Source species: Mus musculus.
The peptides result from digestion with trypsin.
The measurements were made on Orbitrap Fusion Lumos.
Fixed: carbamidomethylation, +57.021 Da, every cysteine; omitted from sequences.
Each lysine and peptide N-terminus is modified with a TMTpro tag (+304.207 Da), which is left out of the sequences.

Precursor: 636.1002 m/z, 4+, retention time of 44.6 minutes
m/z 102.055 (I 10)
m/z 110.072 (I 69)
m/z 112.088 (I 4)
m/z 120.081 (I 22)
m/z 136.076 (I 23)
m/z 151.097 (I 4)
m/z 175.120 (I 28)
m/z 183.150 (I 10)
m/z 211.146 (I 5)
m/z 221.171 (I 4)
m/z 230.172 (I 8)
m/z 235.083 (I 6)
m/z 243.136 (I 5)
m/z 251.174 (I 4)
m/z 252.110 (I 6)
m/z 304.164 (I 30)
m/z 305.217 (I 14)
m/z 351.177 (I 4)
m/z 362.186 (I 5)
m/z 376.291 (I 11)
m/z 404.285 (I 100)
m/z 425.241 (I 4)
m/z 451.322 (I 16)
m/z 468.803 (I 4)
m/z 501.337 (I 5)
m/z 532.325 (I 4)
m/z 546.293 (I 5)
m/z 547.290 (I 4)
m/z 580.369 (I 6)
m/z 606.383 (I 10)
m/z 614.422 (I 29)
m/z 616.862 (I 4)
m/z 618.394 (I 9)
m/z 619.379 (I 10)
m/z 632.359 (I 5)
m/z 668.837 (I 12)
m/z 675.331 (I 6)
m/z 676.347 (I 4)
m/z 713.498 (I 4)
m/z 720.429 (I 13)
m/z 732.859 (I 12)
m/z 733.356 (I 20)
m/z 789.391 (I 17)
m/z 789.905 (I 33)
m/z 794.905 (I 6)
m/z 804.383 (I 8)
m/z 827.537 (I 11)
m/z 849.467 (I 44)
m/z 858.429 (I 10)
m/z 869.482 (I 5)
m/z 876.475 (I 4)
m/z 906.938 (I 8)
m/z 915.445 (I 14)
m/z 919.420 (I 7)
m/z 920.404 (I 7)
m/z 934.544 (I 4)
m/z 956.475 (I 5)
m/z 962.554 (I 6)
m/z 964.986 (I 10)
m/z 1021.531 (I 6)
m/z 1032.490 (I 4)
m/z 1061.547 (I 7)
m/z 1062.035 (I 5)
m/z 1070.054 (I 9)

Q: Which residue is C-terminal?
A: Arginine, R.

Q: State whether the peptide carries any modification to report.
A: No reportable modification.

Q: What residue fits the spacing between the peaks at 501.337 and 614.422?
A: The gap comes to 113.085. The residue that fits is leucine or isoleucine (L/I), residue mass 113.084.

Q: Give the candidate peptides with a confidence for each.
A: VPIVNHLEFLRDEELEER
Estimated probability: 99%

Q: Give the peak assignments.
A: 102.055: imm E, 110.072: imm H, 112.088: imm R-NH3, 120.081: imm F, 175.120: y1, 183.150: internal PI-CO, 211.146: internal PI, 243.136: internal LE, 252.110: internal NH, 304.164: y2, 305.217: cleaved tag, 351.177: internal VNH, 376.291: a1, 404.285: b1, 501.337: b2, 546.293: y4, 614.422: b3, 675.331: y5, 713.498: b4, 732.859: y11++, 733.356: y11++ M+1, 789.391: y12++, 804.383: y6, 827.537: b5, 919.420: y7

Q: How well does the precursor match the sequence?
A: Theoretical m/z = 636.0963, thus error = +6.2 ppm.